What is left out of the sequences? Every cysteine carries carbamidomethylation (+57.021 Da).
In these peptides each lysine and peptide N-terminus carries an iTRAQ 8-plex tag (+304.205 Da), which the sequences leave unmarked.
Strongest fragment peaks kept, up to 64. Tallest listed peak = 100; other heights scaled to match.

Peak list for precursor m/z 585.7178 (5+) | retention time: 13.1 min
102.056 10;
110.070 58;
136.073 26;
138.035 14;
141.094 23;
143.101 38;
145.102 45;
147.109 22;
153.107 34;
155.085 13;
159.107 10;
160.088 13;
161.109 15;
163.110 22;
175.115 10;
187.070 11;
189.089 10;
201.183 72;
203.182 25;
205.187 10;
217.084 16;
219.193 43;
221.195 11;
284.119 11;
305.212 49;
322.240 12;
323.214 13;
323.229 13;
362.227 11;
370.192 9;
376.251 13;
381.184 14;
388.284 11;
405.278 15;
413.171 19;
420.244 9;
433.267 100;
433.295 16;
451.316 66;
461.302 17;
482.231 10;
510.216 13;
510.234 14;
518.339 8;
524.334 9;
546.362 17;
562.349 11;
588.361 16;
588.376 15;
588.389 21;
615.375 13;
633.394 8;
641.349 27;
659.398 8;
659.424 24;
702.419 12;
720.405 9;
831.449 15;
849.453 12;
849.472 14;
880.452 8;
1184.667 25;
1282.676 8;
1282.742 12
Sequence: QISSEMACKPPGEEIAHK
Estimated confidence: 99%
Molecular formula: C105[13C]21H210N33[15N]3O38S2
Monoisotopic mass: 2923.5664 Da
Precursor mass error: -4.7 ppm
Intensity explained: 38%
Cleavages seen: 10 of 17
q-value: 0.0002
Protein's organism: Arachis hypogaea
Neutral mass: 2923.553 Da
Explained peaks: 451.316 [y1] | 588.376 [y2] | 659.424 [y3] | 1184.667 [y8] | 641.349 [y9 2+] | 831.449 [y17 3+] | 433.267 [b1] | 546.362 [b2] | 633.394 [b3] | 720.405 [b4] | 849.453 [b5] | 615.375 [b3-H2O] | 702.419 [b4-H2O] | 405.278 [a1] | 510.216 [int. PPGEE] | 102.056 [immonium E] | 110.070 [immonium H] | 305.212 [intact tag]

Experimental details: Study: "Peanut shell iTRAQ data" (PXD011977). The sample material stems from Arachis hypogaea. Peptides were produced with trypsin as the protease. Spectra from TripleTOF 5600.